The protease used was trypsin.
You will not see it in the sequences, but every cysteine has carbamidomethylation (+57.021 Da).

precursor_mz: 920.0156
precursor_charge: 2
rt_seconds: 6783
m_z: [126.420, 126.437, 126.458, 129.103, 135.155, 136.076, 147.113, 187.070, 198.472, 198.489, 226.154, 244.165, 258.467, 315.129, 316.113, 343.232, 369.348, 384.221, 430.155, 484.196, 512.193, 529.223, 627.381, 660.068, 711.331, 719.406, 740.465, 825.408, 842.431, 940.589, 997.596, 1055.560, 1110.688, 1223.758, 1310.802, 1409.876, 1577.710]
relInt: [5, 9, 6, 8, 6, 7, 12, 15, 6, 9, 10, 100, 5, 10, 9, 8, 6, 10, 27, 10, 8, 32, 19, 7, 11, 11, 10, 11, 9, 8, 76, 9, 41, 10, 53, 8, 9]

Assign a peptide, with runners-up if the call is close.
DAENVSLLGTVLGNLVPK (99%)

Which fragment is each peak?
y(1) +K	147.113
y(2) +P	244.165
y(3) +V	343.232
y(6) +GNL	627.381
y(7) +L	740.465
y(9) +TV	940.589
y(10) +G	997.596
y(11) +L	1110.688
y(12) +L	1223.758
y(13) +S	1310.802
y(14) +V	1409.876
b(2) +DA	187.070
b(3) +E	316.113
b(4) +N	430.155
b(5) +V	529.223
b(8) +SLL	842.431
y(1)-H2O	129.103
y(2)-H2O	226.154
b(5)-NH3	512.193
b(7)-H2O	711.331
b(8)-NH3	825.408
int(AEN)	315.129
int(VLGN)	384.221

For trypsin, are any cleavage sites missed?
Missed cleavages: none.

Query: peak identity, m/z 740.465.
The peak at m/z 740.465 comes from y(7), that is, the last 7 residues (LGNLVPK), charge 1+.

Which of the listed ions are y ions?
y1, y2, y3, y6, y7, y9, y10, y11, y12, y13 and y14.